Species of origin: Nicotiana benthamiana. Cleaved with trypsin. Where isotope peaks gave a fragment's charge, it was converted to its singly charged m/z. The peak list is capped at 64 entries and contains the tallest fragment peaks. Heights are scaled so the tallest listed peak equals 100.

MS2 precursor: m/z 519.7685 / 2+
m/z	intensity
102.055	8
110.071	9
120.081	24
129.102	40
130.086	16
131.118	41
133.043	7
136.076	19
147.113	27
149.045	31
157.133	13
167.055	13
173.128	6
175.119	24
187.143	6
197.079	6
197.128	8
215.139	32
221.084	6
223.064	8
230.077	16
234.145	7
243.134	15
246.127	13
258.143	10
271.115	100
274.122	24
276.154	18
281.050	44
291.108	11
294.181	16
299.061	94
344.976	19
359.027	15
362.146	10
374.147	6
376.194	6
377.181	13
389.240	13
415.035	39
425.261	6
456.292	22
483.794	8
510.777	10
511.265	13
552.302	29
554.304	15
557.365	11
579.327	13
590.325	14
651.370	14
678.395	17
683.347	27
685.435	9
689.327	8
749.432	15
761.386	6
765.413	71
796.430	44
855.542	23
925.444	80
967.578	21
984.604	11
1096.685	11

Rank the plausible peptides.
LC(+57.02)NVYLEK
Conf.: high

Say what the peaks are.
m/z 147.113: y1
m/z 276.154: y2
m/z 389.240: y3
m/z 552.302: y4
m/z 651.370: y5
m/z 765.413: y6
m/z 925.444: y7
m/z 274.122: b2
m/z 129.102: y1-H2O
m/z 130.086: y1-NH3
m/z 258.143: y2-H2O
m/z 246.127: a2
m/z 374.147: internal C(+57.02)NV
m/z 377.181: internal NVY
m/z 102.055: E immonium
m/z 133.043: C(cam) immonium
m/z 136.076: Y immonium

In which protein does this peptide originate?
Zinc finger CCCH domain-containing protein 13-like isoform X1 (LOC104217307, A0A1U7VCM5, Nicotiana sylvestris), residues 1004 to 1011 (other genes whose proteins hold it: 2).